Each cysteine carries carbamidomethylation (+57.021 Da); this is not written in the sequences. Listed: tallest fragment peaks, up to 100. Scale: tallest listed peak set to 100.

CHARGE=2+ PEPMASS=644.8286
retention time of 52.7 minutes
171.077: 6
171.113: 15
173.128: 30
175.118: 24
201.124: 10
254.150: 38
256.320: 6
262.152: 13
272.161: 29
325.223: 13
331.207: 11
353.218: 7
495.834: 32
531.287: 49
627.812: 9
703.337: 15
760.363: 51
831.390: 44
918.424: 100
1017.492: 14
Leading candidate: VATVSAGGDAEVGR (99%)
PTMs: none | Monoisotopic mass: 1287.6419 Da | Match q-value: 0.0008 | Observed mass: 1287.643 Da
Fragment annotation: {"175.118": "y1 +R", "331.207": "y3 +VG", "531.287": "y5 +AE", "703.337": "y7 +GD", "760.363": "y8 +G", "831.390": "y9 +A", "918.424": "y10 +S", "1017.492": "y11 +V", "171.113": "b2 +VA", "272.161": "b3 +T", "254.150": "b3-H2O", "353.218": "b4-H2O", "173.128": "int(TV-CO)", "201.124": "int(TV)"}

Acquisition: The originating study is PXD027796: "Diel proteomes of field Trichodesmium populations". Experimental condition: organism: Trichodesmium; material: colonies of mixed morphology; setting: open ocean surface, subtropical Atlantic; extract: SDS protein extract, tryptic digest. The proteins underwent trypsin digestion. Source instrument: Q Exactive HF.